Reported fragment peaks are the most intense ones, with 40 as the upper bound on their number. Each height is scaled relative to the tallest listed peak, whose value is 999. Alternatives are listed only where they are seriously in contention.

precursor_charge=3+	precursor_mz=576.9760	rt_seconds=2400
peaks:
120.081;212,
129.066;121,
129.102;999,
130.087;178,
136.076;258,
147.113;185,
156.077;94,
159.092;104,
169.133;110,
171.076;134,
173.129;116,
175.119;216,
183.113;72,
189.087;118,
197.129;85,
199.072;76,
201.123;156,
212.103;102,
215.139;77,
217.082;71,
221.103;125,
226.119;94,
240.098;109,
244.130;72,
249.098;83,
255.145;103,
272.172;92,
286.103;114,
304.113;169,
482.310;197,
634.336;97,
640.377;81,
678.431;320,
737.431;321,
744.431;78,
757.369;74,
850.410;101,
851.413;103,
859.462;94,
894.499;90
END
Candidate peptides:
1. DGVKEVEIDNDRIVK - very likely
Mass error: +0.5 ppm; Explained intensity: 28%; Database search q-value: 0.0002; Residues the ladder does not order: D1-E7, N10-V14
Peak labels: 129.102 = y1-H2O; 130.087 = y1-NH3; 147.113 = y1; 244.130 = a3; 744.431 = y6; 757.369 = b7; 859.462 = y7

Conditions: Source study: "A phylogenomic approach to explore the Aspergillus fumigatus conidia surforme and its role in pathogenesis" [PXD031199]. Conditions of this sample: material: conidial surface peptides (trypsin shaving); medium: potato dextrose agar. Digested with trypsin. The instrument was Q Exactive HF.